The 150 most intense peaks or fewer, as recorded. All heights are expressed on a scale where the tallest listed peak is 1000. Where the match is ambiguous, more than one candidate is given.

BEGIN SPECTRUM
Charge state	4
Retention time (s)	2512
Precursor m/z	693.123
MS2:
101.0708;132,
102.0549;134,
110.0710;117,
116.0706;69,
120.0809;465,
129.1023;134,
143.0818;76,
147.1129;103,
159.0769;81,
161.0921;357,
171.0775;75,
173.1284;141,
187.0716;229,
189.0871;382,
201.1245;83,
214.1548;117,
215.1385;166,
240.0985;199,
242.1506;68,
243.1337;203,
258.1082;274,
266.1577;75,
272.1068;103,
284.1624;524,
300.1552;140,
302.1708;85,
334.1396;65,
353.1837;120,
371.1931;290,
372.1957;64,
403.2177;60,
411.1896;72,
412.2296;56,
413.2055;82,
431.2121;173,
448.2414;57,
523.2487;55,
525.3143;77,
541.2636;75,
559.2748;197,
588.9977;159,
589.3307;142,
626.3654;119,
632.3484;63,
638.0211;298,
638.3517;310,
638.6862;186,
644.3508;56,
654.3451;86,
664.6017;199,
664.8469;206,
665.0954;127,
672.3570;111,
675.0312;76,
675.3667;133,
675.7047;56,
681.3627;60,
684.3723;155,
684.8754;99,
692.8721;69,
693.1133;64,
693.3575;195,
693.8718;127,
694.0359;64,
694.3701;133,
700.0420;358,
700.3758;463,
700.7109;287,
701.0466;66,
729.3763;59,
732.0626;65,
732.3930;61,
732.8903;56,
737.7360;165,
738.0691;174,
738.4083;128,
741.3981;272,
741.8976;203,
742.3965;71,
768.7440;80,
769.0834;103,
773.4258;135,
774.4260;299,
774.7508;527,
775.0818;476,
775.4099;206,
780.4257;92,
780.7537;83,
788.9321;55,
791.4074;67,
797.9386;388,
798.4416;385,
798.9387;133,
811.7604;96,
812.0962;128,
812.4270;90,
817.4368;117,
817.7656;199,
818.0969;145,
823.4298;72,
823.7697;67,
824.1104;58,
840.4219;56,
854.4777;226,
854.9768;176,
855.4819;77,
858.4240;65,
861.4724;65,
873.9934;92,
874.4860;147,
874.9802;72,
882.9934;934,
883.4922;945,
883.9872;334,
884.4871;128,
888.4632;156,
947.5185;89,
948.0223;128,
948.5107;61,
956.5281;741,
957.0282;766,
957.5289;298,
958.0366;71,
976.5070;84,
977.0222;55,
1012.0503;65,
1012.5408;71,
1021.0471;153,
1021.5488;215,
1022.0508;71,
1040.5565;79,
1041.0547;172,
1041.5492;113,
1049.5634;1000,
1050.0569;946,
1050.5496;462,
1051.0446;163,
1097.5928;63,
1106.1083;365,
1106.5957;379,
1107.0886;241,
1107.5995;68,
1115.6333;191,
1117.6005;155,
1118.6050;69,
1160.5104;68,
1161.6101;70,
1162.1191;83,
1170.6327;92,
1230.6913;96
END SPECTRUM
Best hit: TSLEQLGEFGLINHLTKDFTLQHK
Match probability: 0.99
Modified residues: none
Molecular formula: C125H197N33O38
Taxon: Cellulophaga lytica
Measured neutral mass: 2768.463 Da
Residues the ladder does not order: T1-S2, T16-K17, Q22-H23
Assignments:
1049.5634: y18++
1050.0569: y18++ isotope
883.4922: y15++ isotope
882.9934: y15++
957.0282: y16++ isotope
956.5281: y16++
284.1624: b3-H2O
120.0809: immonium F
700.3758: y18+++ isotope
1050.5496: y18++ 2nd isotope
797.9386: y13++
798.4416: y13++ isotope
189.0871: b2
1106.1083: y19++
700.0420: y18+++
161.0921: a2
883.9872: y15++ 2nd isotope
638.3517: y16+++ isotope
638.0211: y16+++
957.5289: y16++ 2nd isotope
371.1931: internal-LEQ
700.7109: y18+++ 2nd isotope
258.1082: internal-EQ
741.3981: y12++
187.0716: internal-GE
854.4777: y14++
1021.5488: y17++ isotope
243.1337: internal-LE
741.8976: y12++ isotope
240.0985: internal-EQ-H2O
559.2748: b5
638.6862: y16+++ 2nd isotope
854.9768: y14++ isotope
738.0691: y19+++ isotope
431.2121: b4
1041.0547: y18-NH3++
215.1385: internal-LT
737.7360: y19+++
1051.0446: y18++ 3rd isotope
588.9977: y15+++
888.4632: y7
684.3723: y11++
1117.6005: y9
1021.0471: y17++
874.4860: y15-NH3++
589.3307: y15+++ isotope
173.1284: internal-SL-CO
300.1552: internal-LGE
773.4258: y6
102.0549: immonium E
129.1023: y1-H2O
675.3667: y11-H2O++
798.9387: y13++ 2nd isotope
101.0708: immonium Q
884.4871: y15++ 3rd isotope
948.0223: y16-NH3++
738.4083: y19+++ 2nd isotope
353.1837: internal-LEQ-H2O
626.3654: y5
214.1548: internal-QL-CO
110.0710: immonium H
1041.5492: y18-NH3++ isotope
672.3570: b6
147.1129: y1
684.8754: y11++ isotope
1230.6913: y10
780.4257: y20+++
1170.6327: b21-H2O++
873.9934: y15-H2O++
947.5185: y16-H2O++
654.3451: b6-H2O
302.1708: b3
780.7537: y20+++ isotope
201.1245: internal-SL
1162.1191: y20-NH3++ isotope
413.2055: b4-H2O
159.0769: internal-GE-CO
1040.5565: y18-H2O++
525.3143: y4
855.4819: y14++ 2nd isotope
171.0775: b2-H2O
541.2636: b5-H2O
874.9802: y15-NH3++ isotope
823.4298: y21+++
742.3965: y12++ 2nd isotope
958.0366: y16++ 3rd isotope
1022.0508: y17++ 2nd isotope
1161.6101: y20-NH3++
1118.6050: y9 isotope
242.1506: internal-QL
823.7697: y21+++ isotope
701.0466: y18+++ 3rd isotope
1012.0503: y17-H2O++
334.1396: internal-GEF
858.4240: b8
372.1957: internal-LEQ isotope
1097.5928: y19-NH3++
403.2177: a4
729.3763: b7
824.1104: y21+++ 2nd isotope
412.2296: y3
840.4219: b8-H2O
788.9321: y13-H2O++

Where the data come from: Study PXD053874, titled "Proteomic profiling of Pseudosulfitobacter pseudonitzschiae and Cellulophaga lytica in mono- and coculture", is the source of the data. Organisms in this study: Cellulophaga lytica and Pseudosulfitobacter pseudonitzschiae. The peptides result from digestion with trypsin. Run on Orbitrap Exploris 480, fragmented with HCD.